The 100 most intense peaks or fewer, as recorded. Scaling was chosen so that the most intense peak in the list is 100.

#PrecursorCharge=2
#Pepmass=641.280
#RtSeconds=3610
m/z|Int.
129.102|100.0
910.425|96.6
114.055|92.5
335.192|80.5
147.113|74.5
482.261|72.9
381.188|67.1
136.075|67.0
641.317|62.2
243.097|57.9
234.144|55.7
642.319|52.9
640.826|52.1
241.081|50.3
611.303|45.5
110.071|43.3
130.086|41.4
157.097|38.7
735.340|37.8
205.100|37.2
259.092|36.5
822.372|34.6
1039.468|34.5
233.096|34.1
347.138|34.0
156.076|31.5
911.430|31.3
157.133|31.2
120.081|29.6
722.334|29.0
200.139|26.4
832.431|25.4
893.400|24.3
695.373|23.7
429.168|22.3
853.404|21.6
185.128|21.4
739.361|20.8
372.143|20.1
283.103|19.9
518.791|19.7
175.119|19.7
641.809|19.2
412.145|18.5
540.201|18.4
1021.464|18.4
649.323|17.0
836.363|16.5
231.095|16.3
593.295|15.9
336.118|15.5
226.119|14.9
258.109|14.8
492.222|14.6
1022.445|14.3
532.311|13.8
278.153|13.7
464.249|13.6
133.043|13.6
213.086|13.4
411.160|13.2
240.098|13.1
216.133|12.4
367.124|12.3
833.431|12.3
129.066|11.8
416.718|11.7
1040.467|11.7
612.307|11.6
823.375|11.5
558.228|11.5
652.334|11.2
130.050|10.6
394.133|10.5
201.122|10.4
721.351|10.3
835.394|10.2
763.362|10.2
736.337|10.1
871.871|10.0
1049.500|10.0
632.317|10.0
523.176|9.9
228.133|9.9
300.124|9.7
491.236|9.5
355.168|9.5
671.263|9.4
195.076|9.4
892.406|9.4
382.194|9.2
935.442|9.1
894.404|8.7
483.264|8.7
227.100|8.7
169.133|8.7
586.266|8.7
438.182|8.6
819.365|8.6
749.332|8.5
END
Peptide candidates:
  [Acetyl]-AEEGNQEFTSK (99%)
Molecular formula: C53H80N14O23
Monoisotopic mass: 1280.5521 Da
Bond coverage: 10 of 10
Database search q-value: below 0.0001
From protein: Swi5-dependent recombination DNA repair protein 1 homolog (Sfr1, Q8BP27)
Residues: 2-12
Measured neutral mass: 1280.545 Da
Order not fixed by the main ion series: none
Interpreted peaks: 147.11 y1 +K, 234.14 y2 +S, 335.19 y3 +T, 482.26 y4 +F, 611.30 y5 +E, 739.36 y6 +Q, 853.40 y7 +N, 910.43 y8 +G, 1039.47 y9 +E, 114.06 b1 +[Acetyl]-A, 243.10 b2 +E, 372.14 b3 +E, 671.26 b6 +GNQ, 129.10 y1-18, 130.09 y1-17, 216.13 y2-18, 464.25 y4-18, 593.30 y5-18, 721.35 y6-18, 722.33 y6-17, 835.39 y7-18, 892.41 y8-18, 893.40 y8-17, 1021.46 y9-18, 1022.45 y9-17, 231.10 int EE-28, 240.10 int QE-18, 241.08 int EE-18, 258.11 int QE, 259.09 int EE, 120.08 imm F, 483.26 y4 13C, 612.31 y5 13C, 894.40 y8-17 13C, 911.43 y8 13C, 1040.47 y9 13C

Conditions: The sample derives from Mus musculus. The proteins underwent trypsin digestion. Fragmentation was carried out by HCD, with Orbitrap Exploris 480 as the instrument.